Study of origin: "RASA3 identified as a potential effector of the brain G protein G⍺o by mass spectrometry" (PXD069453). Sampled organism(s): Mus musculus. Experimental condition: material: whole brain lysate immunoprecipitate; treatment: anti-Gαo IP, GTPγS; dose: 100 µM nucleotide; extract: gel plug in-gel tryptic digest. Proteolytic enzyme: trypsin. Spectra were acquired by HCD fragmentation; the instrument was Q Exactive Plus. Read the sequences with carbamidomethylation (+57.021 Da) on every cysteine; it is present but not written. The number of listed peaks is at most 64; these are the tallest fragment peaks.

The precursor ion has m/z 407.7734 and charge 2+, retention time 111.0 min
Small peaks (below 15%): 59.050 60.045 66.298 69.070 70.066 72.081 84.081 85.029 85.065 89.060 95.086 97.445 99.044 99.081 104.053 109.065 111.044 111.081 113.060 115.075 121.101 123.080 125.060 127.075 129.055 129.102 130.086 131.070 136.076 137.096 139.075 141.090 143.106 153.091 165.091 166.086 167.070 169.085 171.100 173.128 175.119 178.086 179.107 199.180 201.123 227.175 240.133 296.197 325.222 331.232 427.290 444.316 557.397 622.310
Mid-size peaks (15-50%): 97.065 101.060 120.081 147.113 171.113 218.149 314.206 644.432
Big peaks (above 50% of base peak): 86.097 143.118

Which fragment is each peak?
ion	m/z
y1 +K	147.113
y2 +A	218.149
y3 +L	331.232
y4 +L	444.316
y5 +L	557.397
y6 +S	644.432
b2 +GL	171.113
y1-H2O	129.102
y1-NH3	130.086
y2-NH3	201.123
y3-NH3	314.206
y4-NH3	427.290
b3-H2O	240.133
a2	143.118
internal-LL-CO	199.180
internal-LL	227.175
immonium S	60.045
immonium K-NH3	84.081
immonium L/I	86.097

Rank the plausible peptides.
GLSLLLAK
Chance of being right: 99%
Runners-up: none

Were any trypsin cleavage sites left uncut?
No missed cleavages.

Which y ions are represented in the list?
y1, y2, y3, y4, y5 and y6.